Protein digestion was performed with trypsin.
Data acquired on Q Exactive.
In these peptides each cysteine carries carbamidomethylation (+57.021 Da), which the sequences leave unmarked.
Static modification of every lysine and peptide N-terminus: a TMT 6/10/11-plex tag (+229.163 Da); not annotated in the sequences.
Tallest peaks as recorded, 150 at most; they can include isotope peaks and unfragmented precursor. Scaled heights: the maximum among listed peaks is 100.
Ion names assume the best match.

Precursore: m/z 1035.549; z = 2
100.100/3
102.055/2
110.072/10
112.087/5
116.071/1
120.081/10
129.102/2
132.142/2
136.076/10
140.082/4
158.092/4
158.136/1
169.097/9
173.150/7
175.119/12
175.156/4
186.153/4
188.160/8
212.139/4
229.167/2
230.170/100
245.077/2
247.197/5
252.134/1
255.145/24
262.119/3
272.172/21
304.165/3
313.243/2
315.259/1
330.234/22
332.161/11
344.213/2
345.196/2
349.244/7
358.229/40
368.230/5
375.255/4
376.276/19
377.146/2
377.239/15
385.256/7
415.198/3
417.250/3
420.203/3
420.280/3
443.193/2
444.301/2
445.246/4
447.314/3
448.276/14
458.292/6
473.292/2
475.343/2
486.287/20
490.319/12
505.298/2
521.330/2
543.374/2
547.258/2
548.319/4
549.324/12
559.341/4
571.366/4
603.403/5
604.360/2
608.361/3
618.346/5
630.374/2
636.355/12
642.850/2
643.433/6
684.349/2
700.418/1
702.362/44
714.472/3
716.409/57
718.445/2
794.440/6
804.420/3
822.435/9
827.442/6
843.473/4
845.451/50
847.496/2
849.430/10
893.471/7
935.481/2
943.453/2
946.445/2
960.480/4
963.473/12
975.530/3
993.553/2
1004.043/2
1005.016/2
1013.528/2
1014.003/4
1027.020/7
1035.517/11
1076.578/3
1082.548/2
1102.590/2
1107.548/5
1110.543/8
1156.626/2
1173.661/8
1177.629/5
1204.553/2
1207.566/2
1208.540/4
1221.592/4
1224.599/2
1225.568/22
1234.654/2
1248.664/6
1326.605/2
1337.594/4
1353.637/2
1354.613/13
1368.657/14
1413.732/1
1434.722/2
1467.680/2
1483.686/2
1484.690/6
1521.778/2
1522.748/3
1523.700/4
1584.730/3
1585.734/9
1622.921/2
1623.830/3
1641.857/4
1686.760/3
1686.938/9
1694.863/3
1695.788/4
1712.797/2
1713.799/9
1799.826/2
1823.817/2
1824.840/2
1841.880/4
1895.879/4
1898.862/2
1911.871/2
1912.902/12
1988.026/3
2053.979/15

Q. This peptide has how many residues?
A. Residue count: 14.

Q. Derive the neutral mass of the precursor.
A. From (m/z − 1.00728) × 2 we get 2069.083 Da.

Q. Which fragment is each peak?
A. 376.276 [y1], 490.319 [y2], 603.403 [y3], 975.530 [y6], 1076.578 [y7], 1177.629 [y8], 1248.664 [y9], 1521.778 [y11], 377.239 [b1], 448.276 [b2], 549.324 [b3], 636.355 [b4], 822.435 [b5], 893.471 [b6], 473.292 [y2-NH3], 700.418 [y4-NH3], 618.346 [b4-H2O], 804.420 [b5-H2O], 349.244 [a1], 420.280 [a2], 521.330 [a3], 608.361 [a4], 794.440 [a5], 102.055 [immonium E], 120.081 [immonium F], 230.170 [cleaved tag]

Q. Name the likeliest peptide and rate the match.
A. FATSWATTEENLNK
Certainty: 0.99

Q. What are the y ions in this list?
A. y1, y2, y3, y6, y7, y8, y9 and y11.

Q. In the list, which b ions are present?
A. b1, b2, b3, b4, b5 and b6.

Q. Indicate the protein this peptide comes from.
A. Low specificity L-threonine aldolase (D7S40_02245, A0A641AA27), residues 323 to 336 (other genes whose proteins hold it: 9).

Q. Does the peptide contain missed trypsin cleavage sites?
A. None present.